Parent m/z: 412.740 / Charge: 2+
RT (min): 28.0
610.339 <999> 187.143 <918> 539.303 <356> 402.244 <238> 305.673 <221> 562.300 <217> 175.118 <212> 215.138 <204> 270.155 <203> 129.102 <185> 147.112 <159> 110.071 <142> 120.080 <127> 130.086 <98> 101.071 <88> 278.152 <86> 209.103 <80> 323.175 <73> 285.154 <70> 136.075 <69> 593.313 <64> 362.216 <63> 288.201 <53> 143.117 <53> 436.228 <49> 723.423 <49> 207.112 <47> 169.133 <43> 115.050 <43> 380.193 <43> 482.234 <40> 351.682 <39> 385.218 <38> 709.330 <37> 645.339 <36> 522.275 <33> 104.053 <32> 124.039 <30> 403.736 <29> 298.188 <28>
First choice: TLAHNLR
Confidence: 99%
Calculated monoisotopic mass: 823.4664 Da
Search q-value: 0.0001
Protein match: DNA-directed RNA polymerase subunit beta (rpoB, Q9KV30)
Protein positions: 1170-1176
Taxon: Vibrio cholerae
Order taken from the database: none
Identified fragments: y5 at 610.339, a2 at 187.143, y4 at 539.303, y3 at 402.244, y5^2+ at 305.673, y1 at 175.118, b2 at 215.138, y4^2+ at 270.155, immonium H at 110.071, int. AH at 209.103, y5-17 at 593.313, y6^2+ at 362.216, y2 at 288.201, int. LAHN at 436.228, y6 at 723.423, y3-17 at 385.218, y4-17 at 522.275, precursor-18^2+ at 403.736

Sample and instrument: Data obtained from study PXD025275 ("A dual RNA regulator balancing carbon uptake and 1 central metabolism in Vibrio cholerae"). Species sampled: Vibrio cholerae O1 biovar El Tor str. N16961. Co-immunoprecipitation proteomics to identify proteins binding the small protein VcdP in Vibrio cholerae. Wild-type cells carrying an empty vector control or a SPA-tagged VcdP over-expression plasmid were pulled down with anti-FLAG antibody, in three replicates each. Conditions of this sample: material: cell lysate immunoprecipitate; genotype: wild type with SPA-tagged vcdP over-expression plasmid; treatment: anti-FLAG pull-down; medium: LB; time: mid-log phase. Proteins were digested with trypsin. Spectra were acquired by HCD fragmentation; the instrument was Q Exactive Plus.